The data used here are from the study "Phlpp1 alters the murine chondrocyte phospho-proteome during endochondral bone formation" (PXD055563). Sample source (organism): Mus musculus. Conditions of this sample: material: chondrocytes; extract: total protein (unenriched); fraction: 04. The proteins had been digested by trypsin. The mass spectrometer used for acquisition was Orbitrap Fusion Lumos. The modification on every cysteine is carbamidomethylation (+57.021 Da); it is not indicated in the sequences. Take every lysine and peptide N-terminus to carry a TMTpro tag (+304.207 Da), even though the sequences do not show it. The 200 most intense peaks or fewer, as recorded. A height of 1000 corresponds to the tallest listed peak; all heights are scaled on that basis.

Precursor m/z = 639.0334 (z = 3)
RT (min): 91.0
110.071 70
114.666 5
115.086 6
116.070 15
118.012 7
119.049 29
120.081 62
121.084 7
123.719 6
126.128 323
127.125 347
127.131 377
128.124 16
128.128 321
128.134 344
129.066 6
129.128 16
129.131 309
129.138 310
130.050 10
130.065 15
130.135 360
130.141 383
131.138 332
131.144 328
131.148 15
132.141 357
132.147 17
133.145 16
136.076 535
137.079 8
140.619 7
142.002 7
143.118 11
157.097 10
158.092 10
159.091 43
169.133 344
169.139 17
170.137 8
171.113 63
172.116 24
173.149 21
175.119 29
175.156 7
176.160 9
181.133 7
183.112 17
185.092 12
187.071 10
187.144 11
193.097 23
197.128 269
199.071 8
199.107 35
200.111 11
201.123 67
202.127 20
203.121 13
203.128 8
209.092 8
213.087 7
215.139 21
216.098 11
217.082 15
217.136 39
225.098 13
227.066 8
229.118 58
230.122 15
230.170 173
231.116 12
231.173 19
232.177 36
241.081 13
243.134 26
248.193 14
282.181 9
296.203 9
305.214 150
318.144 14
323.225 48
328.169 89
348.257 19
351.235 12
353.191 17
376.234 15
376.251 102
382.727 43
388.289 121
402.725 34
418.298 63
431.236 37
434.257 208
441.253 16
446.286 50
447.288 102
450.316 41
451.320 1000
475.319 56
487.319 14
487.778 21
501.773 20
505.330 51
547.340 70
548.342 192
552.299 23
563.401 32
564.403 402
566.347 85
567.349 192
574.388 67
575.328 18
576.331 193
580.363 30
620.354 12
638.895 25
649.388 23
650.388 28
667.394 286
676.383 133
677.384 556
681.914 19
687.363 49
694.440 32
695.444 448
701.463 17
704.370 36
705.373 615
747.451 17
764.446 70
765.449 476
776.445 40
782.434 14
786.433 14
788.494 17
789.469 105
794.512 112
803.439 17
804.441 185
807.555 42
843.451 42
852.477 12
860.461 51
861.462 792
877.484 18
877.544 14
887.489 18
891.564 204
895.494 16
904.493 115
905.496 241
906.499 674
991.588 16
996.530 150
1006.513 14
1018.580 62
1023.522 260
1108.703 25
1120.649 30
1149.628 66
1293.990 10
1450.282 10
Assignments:
mz,ion
451.320,y1
564.403,y2
695.444,y3
794.512,y4
891.564,y5
446.286,y5++
376.251,b1
447.288,b2
576.331,b3
705.373,b4
804.441,b5
861.462,b6
687.363,b4-H2O
786.433,b5-H2O
843.451,b6-H2O
1006.513,b7-H2O
348.257,a1
776.445,a5
157.097,int(VG)
169.133,int(PV-CO)
197.128,int(PV)
201.123,int(EV-CO)
203.121,int(VM-CO)
229.118,int(EV)
231.116,int(VM)
318.144,int(GYP)
328.169,int(PVM)
441.253,int(PVMI)
136.076,immonium Y
305.214,cleaved tag
126.128,reporter
127.125,reporter
127.131,reporter
128.124,reporter
128.128,reporter
128.134,reporter
129.128,reporter
129.131,reporter
129.138,reporter
130.135,reporter
130.141,reporter
131.138,reporter
131.144,reporter
131.148,reporter
132.141,reporter
132.147,reporter
133.145,reporter
137.079,immonium Y isotope
170.137,int(PV-CO) isotope
202.127,int(EV-CO) isotope
203.128,int(EV-CO) 2nd isotope
230.122,int(EV) isotope
Sequence: AAEEVGYPVMIK [0.99]
Modifications: only the fixed ones
Formula: C75[13C]14H145N15[15N]4O24S
Calculated monoisotopic mass: 1914.0782 Da
Precursor error: +0.1 ppm
Protein: Acetyl-CoA carboxylase 1 (Acaca, Q5SWU9)
Protein's organism: Mus musculus
Observed mass: 1914.078 Da
Residues whose order the peaks leave open: none